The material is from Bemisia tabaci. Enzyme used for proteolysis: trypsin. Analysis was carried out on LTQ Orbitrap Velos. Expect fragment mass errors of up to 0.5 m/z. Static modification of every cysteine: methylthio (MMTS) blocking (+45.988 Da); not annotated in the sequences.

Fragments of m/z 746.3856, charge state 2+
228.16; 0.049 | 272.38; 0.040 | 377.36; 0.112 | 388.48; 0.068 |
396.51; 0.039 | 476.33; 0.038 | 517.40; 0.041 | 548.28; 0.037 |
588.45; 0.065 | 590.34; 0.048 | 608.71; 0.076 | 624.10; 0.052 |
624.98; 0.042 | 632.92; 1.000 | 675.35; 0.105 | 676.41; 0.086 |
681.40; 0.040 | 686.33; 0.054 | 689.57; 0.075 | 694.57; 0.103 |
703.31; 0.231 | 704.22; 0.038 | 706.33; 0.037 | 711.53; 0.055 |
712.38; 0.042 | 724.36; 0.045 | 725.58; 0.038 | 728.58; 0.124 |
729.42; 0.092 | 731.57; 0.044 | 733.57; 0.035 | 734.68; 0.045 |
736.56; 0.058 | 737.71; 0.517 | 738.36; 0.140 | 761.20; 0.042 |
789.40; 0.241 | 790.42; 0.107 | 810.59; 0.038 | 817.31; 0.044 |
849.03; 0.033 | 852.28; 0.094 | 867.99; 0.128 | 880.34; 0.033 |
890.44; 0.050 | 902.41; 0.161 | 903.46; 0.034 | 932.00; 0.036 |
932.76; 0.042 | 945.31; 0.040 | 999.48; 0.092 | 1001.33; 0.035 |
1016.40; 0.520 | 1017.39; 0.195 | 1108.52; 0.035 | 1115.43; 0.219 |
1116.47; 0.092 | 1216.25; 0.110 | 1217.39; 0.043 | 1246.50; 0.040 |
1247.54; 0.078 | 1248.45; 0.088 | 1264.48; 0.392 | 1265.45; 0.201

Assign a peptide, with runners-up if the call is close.
NICVNLNSAELKK
Match confidence: almost certain

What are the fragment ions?
517.40,y4
588.45,y5
675.35,y6
789.40,y7
902.41,y8
1016.40,y9
1115.43,y10
1264.48,y11
632.92,y11++
228.16,b2
590.34,b5
703.31,b6
817.31,b7
999.48,y9-NH3
1246.50,y11-H2O
1247.54,y11-NH3
686.33,b6-NH3
737.71,precursor-H2O++
704.22,b6 isotope
790.42,y7 isotope
903.46,y8 isotope
1017.39,y9 isotope
1116.47,y10 isotope
1265.45,y11 isotope